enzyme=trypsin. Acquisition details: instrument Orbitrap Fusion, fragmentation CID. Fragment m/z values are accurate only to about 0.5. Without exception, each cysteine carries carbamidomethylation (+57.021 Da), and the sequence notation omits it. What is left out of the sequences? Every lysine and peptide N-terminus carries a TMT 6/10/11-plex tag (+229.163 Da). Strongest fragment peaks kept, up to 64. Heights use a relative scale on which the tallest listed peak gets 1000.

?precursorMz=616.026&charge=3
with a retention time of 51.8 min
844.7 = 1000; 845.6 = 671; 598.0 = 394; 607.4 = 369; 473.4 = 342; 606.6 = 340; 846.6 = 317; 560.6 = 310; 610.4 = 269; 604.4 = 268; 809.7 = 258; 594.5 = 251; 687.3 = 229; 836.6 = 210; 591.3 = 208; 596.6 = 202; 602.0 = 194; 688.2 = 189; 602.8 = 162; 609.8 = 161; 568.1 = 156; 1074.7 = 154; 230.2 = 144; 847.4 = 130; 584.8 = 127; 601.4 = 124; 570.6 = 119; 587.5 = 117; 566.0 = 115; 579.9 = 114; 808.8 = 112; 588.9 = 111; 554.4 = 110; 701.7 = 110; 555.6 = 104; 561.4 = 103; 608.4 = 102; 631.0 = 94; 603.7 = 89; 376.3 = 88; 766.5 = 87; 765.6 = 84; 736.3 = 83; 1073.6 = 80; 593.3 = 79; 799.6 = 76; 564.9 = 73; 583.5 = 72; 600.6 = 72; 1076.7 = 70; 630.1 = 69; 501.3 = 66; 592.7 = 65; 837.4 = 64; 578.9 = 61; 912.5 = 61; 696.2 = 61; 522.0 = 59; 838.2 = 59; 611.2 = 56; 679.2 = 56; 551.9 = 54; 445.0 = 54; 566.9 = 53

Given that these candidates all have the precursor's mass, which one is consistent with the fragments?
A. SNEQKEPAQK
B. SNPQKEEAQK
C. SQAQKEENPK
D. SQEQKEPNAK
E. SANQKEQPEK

C; SQAQKEENPK. The matched b and y ions number 7 for A, 3 for B, 13 for C, 7 for D and 5 for E.

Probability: 99%
Fragment assignments: 376.3 -> y1, 473.4 -> y2, 501.3 -> b5(2+), 566.0 -> b6(2+), 587.5 -> y3, 602.0 -> y6(2+), 687.3 -> b8(2+), 701.7 -> y8(2+), 736.3 -> b9(2+), 765.6 -> y9(2+)